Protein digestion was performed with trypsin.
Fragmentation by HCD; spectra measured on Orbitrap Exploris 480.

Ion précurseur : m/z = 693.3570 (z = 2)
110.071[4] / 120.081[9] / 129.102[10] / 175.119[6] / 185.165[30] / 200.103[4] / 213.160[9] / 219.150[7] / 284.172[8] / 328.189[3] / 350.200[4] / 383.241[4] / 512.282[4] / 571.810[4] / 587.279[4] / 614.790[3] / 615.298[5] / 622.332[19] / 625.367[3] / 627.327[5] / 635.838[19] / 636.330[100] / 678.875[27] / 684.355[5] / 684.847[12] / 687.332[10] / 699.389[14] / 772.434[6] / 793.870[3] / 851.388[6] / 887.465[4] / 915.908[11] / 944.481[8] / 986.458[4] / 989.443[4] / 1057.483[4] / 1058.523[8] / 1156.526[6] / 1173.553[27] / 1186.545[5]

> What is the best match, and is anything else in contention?
LVDNGDFLEVHK, 0.99

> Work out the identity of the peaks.
185.165: a2 | 1173.553: y10 | 684.847: precursor-17^2 | 129.102: y1-18 | 213.160: b2 | 120.081: immonium F | 944.481: y8 | 1058.523: y9 | 284.172: y2 | 772.434: y6 | 1156.526: y10-17 | 684.355: precursor-18^2 | 110.071: immonium H | 887.465: y7 | 512.282: y4 | 383.241: y3 | 587.279: y10^2 | 625.367: y5 | 328.189: b3

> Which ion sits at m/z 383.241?
It is y3 at m/z 383.241: the last 3 residues (VHK), charge 1+.

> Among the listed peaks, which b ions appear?
b2 and b3.